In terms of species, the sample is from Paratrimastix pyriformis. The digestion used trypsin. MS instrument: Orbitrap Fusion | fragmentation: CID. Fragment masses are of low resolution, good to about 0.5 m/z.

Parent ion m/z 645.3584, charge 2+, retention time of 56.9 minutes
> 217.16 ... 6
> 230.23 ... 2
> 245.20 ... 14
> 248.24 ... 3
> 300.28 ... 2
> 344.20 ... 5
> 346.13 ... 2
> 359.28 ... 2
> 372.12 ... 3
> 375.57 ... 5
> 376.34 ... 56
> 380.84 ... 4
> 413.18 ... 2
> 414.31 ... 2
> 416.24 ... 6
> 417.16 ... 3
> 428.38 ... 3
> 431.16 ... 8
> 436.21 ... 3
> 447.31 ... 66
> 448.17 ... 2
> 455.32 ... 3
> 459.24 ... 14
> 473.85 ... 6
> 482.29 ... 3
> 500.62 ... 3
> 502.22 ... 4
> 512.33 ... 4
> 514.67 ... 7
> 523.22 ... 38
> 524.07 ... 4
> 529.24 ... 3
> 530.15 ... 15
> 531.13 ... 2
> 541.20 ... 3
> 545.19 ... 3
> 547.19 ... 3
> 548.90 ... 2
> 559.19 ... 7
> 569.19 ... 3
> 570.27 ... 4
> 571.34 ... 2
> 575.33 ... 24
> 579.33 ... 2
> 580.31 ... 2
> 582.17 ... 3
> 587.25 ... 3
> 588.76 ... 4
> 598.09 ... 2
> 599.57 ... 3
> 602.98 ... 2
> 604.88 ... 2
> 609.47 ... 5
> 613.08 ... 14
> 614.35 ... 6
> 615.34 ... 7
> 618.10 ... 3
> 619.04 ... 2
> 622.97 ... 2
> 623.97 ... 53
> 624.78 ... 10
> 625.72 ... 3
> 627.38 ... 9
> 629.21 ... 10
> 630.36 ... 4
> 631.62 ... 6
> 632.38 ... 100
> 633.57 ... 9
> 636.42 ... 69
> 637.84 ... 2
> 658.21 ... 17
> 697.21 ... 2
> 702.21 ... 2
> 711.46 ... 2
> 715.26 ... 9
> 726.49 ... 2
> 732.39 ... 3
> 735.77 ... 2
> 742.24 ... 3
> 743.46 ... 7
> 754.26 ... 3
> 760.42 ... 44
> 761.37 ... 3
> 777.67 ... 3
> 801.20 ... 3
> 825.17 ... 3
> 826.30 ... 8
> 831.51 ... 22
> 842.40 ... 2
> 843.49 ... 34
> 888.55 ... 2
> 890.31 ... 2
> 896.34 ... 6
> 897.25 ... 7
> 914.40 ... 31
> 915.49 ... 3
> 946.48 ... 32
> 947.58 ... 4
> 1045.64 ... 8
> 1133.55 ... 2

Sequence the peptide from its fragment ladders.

Precursor: m/z 645.3584; charge: 2+; neutral mass: 1288.702 Da.

Reading from the C-terminal end, the y series starts at water plus a proton (19.018):
y1 376.34: +357.32 = K(+229.16)
y2 447.31: +70.97 = A
y3 575.33: +128.02 = Q
y4 632.38: +57.05 = G
y5 760.42: +128.04 = Q
y6 831.51: +71.09 = A
y7 946.48: +114.97 = D
y8 1045.64: +99.16 = V
Step from the final y ion to the whole peptide (MH+): 244.07 = possibly D + E, or F + P, or L/I + M, or M(+15.99) + P (order not shown)

The b series goes from the N-terminus, and its starting value is a proton (1.007):
b2 245.20: +244.19 = possibly D + E, or F + P, or L/I + M, or M(+15.99) + P (order not shown)
b3 344.20: +99.00 = V
b4 459.24: +115.04 = D
b5 530.15: +70.91 = A
b6 658.21: +128.06 = Q
b7 715.26: +57.05 = G
b8 843.49: +128.23 = Q
b9 914.40: +70.91 = A
What remains between the final b ion and the whole peptide (MH+, less water)? 357.30 = K(+229.16)

Sequence with mass gaps: <gap 244.19>VDAQGQAK(+229.16).

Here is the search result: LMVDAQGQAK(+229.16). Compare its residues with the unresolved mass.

The gap of 244.19 is LM, calculated 244.125.
Peptide mass: 1288.701 Da (calculated).

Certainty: 99%
Peak annotations: y4 632.38 | p-H2O++ 636.42 | y2 447.31 | y1 376.34 | y5 760.42 | y8++ 523.22 | b8 843.49 | y7 946.48 | b9 914.40 | y3 575.33 | y6 831.51 | b6 658.21 | b5 530.15 | b2 245.20 | b4 459.24 | y4 iso1 633.57 | b7 715.26 | a4 431.16 | y8 1045.64 | y5-NH3 743.46 | y4-NH3 615.34 | a2 217.16 | y4-H2O 614.35 | b9-H2O 896.34 | b3 344.20 | y7 iso1 947.58 | b5-H2O 512.33 | y5 iso1 761.37 | b9 iso1 915.49 | b5 iso1 531.13 | y1-NH3 359.28 | y2 iso1 448.17